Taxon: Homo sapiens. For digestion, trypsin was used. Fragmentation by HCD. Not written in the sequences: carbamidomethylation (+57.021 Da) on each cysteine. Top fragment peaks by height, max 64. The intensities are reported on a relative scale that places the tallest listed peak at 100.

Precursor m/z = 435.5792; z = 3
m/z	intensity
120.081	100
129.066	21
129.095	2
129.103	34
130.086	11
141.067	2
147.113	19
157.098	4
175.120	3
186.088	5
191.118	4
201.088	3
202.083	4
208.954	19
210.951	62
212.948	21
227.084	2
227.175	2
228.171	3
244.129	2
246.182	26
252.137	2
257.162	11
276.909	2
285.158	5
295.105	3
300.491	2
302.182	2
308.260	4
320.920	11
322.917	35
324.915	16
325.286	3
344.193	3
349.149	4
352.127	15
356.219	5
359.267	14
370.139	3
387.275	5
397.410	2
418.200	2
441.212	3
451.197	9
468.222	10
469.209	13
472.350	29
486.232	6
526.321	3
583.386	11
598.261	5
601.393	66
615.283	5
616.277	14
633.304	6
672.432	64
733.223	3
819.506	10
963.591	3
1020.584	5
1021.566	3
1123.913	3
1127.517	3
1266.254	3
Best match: GAGVSNFAELIVK 0.99
Modifications: none
Calculated monoisotopic mass: 1303.7136 Da
Share of listed intensity explained: 65%
Source protein: Receptor-type tyrosine-protein phosphatase U (PTPRU, Q92729)
Measured neutral mass: 1303.716 Da
Explained peaks: 147.113 [y1]; 246.182 [y2]; 359.267 [y3]; 472.350 [y4]; 601.393 [y5]; 672.432 [y6]; 819.506 [y7]; 1020.584 [y9]; 129.066 [b2]; 186.088 [b3]; 285.158 [b4]; 486.232 [b6]; 633.304 [b7]; 129.103 [y1-H2O]; 130.086 [y1-NH3]; 228.171 [y2-H2O]; 583.386 [y5-H2O]; 468.222 [b6-H2O]; 469.209 [b6-NH3]; 615.283 [b7-H2O]; 616.277 [b7-NH3]; 257.162 [a4]; 157.098 [GV internal]; 201.088 [AE internal]; 202.083 [SN internal]; 227.175 [LI internal]; 244.129 [GVS internal]; 356.219 [ELI internal]; 120.081 [Imm-F]